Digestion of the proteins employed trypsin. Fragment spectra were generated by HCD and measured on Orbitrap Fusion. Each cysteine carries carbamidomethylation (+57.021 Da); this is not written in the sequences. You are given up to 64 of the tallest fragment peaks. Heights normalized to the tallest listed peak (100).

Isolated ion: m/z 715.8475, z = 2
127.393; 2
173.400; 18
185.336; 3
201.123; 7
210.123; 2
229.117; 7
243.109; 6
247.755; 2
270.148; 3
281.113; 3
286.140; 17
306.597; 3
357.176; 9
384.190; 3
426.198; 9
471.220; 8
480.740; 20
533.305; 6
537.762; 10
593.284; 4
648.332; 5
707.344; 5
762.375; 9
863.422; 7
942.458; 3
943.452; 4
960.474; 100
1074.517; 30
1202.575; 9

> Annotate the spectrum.
y5	533.31
y6	648.33
y7	762.38
y8	863.42
y9	960.47
y9++	480.74
y10	1074.52
y10++	537.76
y12	1202.58
b2	229.12
b3	286.14
b4	357.18
b5	471.22
y9-H2O	942.46
y9-NH3	943.45
y12-NH3++	593.28
a2	201.12
int(GAN)	243.11
int(ANPT)	384.19

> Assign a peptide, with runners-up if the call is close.
DLGANPTNDGSTIR [99%]